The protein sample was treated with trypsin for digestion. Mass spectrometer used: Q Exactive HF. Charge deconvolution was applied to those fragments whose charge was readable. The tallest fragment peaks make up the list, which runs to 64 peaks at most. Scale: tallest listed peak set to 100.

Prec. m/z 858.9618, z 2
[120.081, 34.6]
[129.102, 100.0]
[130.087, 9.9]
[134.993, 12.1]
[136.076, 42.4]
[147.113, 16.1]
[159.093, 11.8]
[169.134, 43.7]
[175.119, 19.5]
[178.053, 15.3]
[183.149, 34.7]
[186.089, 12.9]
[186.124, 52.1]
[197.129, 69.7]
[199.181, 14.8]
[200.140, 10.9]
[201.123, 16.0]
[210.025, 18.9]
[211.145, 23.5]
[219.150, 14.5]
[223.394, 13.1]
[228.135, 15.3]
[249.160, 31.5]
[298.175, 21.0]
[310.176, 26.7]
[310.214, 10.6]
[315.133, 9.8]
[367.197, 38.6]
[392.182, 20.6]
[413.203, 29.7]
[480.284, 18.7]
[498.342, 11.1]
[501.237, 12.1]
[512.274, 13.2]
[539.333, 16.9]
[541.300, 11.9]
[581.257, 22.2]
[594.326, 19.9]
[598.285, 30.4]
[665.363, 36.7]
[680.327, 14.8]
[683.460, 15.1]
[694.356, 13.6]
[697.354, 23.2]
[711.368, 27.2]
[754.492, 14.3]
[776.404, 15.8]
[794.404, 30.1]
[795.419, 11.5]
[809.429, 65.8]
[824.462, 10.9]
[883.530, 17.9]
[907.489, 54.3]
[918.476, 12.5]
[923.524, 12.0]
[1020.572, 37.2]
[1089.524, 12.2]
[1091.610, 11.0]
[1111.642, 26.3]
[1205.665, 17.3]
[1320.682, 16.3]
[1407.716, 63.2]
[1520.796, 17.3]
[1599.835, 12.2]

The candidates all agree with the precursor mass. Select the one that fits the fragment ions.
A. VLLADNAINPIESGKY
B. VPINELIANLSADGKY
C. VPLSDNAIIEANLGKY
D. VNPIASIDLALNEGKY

VPLSDNAIIEANLGKY (C). Per candidate, the matched b and y ions number 3 for A, 7 for B, 19 for C and 6 for D.

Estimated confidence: firm, 99%
Assignments: 136.076: Imm-Y | 169.134: a2 | 183.149: internal PL-CO | 186.089: internal NA | 186.124: internal GK | 197.129: b2 | 200.140: internal NL-CO | 201.123: internal LS | 211.145: internal PL | 228.135: internal NL | 298.175: internal PLS | 310.176: y2 | 310.214: b3 | 315.133: internal EAN | 367.197: y3 | 413.203: internal PLSD | 480.284: y4 | 512.274: b5 | 594.326: y5 | 598.285: internal PLSDNA | 665.363: y6 | 680.327: b7-NH3 | 697.354: b7 | 794.404: y7 | 809.429: y15++ | 907.489: y8 | 923.524: b9 | 1020.572: y9 | 1091.610: y10 | 1205.665: y11 | 1320.682: y12 | 1407.716: y13 | 1520.796: y14 | 1599.835: y15-H2O